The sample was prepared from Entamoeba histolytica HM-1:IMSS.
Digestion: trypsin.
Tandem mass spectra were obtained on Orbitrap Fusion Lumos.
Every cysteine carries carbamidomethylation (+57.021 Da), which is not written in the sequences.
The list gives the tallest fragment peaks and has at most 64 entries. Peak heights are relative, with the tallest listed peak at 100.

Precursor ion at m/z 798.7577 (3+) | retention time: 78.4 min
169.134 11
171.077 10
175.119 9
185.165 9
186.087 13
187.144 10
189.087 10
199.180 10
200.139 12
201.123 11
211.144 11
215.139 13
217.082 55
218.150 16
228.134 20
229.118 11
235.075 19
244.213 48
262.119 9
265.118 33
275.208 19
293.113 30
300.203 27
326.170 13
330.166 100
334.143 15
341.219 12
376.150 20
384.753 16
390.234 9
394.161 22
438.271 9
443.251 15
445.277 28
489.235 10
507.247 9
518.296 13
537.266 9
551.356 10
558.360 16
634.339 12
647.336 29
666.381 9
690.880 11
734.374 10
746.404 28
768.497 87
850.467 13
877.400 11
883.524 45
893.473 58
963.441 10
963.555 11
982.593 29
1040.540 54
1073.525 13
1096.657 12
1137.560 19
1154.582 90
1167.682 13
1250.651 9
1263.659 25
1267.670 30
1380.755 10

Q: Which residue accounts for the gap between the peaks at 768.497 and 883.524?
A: The gap is 115.027, which matches aspartate (D), residue mass 115.027.

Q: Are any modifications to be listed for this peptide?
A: No, none.

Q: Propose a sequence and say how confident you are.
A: YETLVQYTAGTGQVDPLINIAK (99%)

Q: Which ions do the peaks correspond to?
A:
y7 768.50
y8 883.52
a2 265.12
b2 293.11
y9 982.59
y4 445.28
b3 394.16
b3-H2O 376.15
y7^2 384.75
y2 218.15
y5 558.36
int(ETLV) 443.25
y11 1167.68
int(DPL) 326.17
y2-H2O 200.14
int(LVQ) 341.22
y2-NH3 201.12
b4-H2O 489.24
int(PLINI) 551.36
b6 734.37
int(PLIN) 438.27
b4 507.25
Likely interfering peptide: M(+15.99)SVGNELSIENLFK, charge 2, m/z 798.90; its peaks: b2 235.08, b3 334.14, y7 850.47, y8 963.56, y11 1263.66